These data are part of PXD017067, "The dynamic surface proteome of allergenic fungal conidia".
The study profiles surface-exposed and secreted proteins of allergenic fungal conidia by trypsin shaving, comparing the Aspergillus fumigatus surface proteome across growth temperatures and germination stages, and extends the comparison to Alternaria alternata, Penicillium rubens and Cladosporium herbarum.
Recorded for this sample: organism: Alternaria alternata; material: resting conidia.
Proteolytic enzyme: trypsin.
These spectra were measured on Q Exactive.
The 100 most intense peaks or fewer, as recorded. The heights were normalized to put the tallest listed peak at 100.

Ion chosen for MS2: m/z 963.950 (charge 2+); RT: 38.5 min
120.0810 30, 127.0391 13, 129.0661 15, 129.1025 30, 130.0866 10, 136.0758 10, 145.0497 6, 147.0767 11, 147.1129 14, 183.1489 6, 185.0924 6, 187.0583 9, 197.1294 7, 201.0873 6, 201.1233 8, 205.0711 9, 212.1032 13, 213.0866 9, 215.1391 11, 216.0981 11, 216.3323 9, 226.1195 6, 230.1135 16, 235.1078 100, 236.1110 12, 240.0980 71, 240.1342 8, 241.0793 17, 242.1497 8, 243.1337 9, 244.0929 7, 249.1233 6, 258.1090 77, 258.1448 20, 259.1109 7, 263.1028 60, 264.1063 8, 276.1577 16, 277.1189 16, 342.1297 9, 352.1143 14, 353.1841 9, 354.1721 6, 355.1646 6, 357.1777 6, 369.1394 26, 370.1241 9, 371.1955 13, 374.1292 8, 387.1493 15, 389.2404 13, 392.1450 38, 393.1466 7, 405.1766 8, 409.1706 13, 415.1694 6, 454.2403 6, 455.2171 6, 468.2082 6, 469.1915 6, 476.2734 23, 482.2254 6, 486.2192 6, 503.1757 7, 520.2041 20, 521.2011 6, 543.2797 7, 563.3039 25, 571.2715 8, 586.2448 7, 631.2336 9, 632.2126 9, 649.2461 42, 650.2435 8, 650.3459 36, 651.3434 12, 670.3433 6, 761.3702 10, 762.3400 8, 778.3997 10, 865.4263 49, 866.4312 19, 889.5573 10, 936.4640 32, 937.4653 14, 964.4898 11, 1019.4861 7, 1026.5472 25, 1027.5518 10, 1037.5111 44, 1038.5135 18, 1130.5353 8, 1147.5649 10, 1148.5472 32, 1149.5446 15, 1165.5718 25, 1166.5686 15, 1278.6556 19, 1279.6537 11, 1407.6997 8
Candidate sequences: {"DFEQEIQTASQSSSLEK": "99%"}
Theoretical neutral mass: 1925.8854 Da; Share of listed intensity explained: 72%; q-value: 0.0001; Precursor neutral mass: 1925.885 Da; Cleavage: one end was not made by the enzyme
Fragment annotation: 120.0810 = immonium F, 129.1025 = y1-H2O, 130.0866 = y1-NH3, 147.1129 = y1, 201.1233 = int SL, 212.1032 = int QT-H2O, 215.1391 = int EI-CO, 216.0981 = int SQ, 230.1135 = int QT, 235.1078 = a2, 236.1110 = a2 M+1, 240.0980 = int EQ-H2O, 242.1497 = int IQ, 243.1337 = int EI, 249.1233 = int FE-CO, 258.1090 = int EQ, 258.1448 = y2-H2O, 259.1109 = int EQ M+1, 263.1028 = b2, 264.1063 = b2 M+1, 276.1577 = y2, 277.1189 = int FE, 353.1841 = int QEI-H2O, 369.1394 = int EQE-H2O, 371.1955 = int QEI, 387.1493 = int EQE, 389.2404 = y3, 392.1450 = b3, 393.1466 = b3 M+1, 405.1766 = int FEQ, 476.2734 = y4, 503.1757 = b4-NH3, 520.2041 = b4, 563.3039 = y5, 631.2336 = b5-H2O, 649.2461 = b5, 650.2435 = b5 M+1, 761.3702 = y7-NH3, 778.3997 = y7, 865.4263 = y8, 866.4312 = y8 M+1, 936.4640 = y9, 937.4653 = y9 M+1, 1037.5111 = y10, 1038.5135 = y10 M+1, 1147.5649 = y11-H2O, 1148.5472 = y11-NH3, 1149.5446 = y11-NH3 M+1, 1165.5718 = y11, 1166.5686 = y11 M+1, 1278.6556 = y12, 1279.6537 = y12 M+1, 1407.6997 = y13